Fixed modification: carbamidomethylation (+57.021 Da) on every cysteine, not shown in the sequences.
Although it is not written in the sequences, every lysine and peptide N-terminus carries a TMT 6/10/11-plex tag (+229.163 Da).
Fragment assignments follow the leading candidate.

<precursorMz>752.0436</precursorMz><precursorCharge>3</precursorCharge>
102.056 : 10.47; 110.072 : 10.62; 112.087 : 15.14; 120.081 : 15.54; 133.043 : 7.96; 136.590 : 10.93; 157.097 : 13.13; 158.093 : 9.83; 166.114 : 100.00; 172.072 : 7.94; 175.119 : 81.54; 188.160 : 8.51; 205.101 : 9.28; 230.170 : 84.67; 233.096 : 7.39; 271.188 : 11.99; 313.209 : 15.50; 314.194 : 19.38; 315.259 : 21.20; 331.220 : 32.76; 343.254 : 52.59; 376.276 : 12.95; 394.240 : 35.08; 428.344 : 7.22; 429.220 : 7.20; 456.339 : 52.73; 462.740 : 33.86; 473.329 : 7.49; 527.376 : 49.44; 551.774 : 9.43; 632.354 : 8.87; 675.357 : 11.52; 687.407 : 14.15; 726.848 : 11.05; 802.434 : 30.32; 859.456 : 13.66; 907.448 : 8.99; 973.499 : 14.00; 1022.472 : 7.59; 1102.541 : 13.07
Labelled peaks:
| m/z | ion |
|---|---|
| 166.114 | y2++ |
| 230.170 | intact tag |
| 175.119 | y1 |
| 456.339 | b2 |
| 343.254 | b1 |
| 527.376 | b3 |
| 462.740 | y7++ |
| 331.220 | y2 |
| 802.434 | b5 |
| 315.259 | a1 |
| 314.194 | y2-NH3 |
| 120.081 | imm(F) |
| 313.209 | y2-H2O |
| 112.087 | imm(R-NH3) |
| 687.407 | b4 |
| 973.499 | b7 |
| 859.456 | b6 |
| 1102.541 | b8 |
| 675.357 | y5-NH3 |
| 726.848 | y12++ |
| 102.056 | imm(E) |
| 158.093 | y1-NH3 |
| 205.101 | internal TM-CO |
| 907.448 | y7-NH3 |
| 133.043 | imm(C(cam)) |
| 172.072 | internal GN |
| 1022.472 | y8-NH3 |
| 233.096 | internal TM |
| 428.344 | a2 |
| 429.220 | y3-NH3 |
ID: LLACDGNEIDTMFVDRR
Confidence: 99%
Alternative assignments: none in contention
Molecular formula: C92[13C]4H157N26[15N]O31S2; Theoretical neutral mass: 2253.1085 Da; Error: +0.2 ppm; Intensity explained: 86%; Backbone bonds with an ion: 11 of 16; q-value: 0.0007; Organism: Mus musculus; Neutral mass: 2253.109 Da

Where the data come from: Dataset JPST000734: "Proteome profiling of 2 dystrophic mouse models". The analysed material came from Mus musculus. Recorded for this sample: strain: C57BL/6 background; material: tibialis anterior muscle; health: mixed: healthy and Duchenne muscular dystrophy models; time: 16 weeks of age; multiplexed genotypes: wild type, mdx, mdx52 (3 mice each); fraction: IEF fraction 28. Digestion: trypsin. Measured on Q Exactive (HCD).